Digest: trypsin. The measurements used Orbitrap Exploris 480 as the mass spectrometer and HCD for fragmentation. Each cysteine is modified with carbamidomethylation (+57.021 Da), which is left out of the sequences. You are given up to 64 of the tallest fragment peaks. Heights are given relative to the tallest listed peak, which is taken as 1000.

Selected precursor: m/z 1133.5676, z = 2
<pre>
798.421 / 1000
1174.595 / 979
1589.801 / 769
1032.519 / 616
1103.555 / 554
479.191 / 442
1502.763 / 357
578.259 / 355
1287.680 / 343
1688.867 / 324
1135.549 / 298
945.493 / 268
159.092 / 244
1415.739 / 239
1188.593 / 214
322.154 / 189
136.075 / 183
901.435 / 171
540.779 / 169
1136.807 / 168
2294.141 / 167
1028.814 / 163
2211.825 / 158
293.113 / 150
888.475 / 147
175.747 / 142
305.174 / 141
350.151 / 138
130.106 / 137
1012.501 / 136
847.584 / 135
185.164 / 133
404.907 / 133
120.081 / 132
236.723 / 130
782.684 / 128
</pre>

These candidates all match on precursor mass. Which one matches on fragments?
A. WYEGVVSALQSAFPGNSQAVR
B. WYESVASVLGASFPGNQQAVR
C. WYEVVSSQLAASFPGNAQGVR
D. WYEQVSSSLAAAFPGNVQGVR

Answer C: WYEVVSSQLAASFPGNAQGVR. Matched b and y ions stand at 2 for A, 4 for B, 13 for C and 2 for D.

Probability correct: 99%
Fragment matches: 120.081 = Imm-F, 136.075 = Imm-Y, 159.092 = Imm-W, 293.113 = int. YE, 322.154 = a2, 350.151 = b2, 479.191 = b3, 578.259 = b4, 798.421 = y8, 945.493 = y9, 1032.519 = y10, 1103.555 = y11, 1174.595 = y12, 1287.680 = y13, 1415.739 = y14, 1502.763 = y15, 1589.801 = y16, 1688.867 = y17